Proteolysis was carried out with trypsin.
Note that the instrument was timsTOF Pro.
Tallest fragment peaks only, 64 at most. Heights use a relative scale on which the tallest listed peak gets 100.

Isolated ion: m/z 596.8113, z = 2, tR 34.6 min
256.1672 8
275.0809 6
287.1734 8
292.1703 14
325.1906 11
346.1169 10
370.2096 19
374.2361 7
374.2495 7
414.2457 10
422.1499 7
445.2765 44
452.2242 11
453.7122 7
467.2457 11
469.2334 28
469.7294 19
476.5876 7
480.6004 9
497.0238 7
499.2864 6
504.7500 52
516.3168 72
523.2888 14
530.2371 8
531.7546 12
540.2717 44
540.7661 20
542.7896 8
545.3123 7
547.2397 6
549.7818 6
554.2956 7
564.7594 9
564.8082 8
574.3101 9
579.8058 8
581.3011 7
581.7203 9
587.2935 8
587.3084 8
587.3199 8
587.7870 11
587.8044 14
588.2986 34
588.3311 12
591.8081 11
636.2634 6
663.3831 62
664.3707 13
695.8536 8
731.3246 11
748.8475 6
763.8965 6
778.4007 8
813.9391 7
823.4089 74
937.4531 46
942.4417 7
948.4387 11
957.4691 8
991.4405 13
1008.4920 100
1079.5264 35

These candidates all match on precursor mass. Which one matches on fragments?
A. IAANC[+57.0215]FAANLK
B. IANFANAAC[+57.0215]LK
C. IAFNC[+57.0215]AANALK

Option: A; peptide: IAANC[+57.0215]FAANLK. b and y ion matches: 14 for A, 4 for B and 6 for C.

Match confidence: confident
Matched peaks: 256.1672 -> b3; 275.0809 -> int NC[+57.0215]; 346.1169 -> int ANC[+57.0215]; 370.2096 -> b4; 374.2361 -> y3; 422.1499 -> int NC[+57.0215]F; 445.2765 -> y4; 469.2334 -> y8++; 499.2864 -> y5-NH3; 504.7500 -> y9++; 516.3168 -> y5; 530.2371 -> b5; 531.7546 -> y10-NH3++; 540.2717 -> y10++; 587.8044 -> precursor-H2O++; 588.2986 -> precursor-NH3++; 663.3831 -> y6; 731.3246 -> b7-NH3; 823.4089 -> y7; 937.4531 -> y8; 1008.4920 -> y9; 1079.5264 -> y10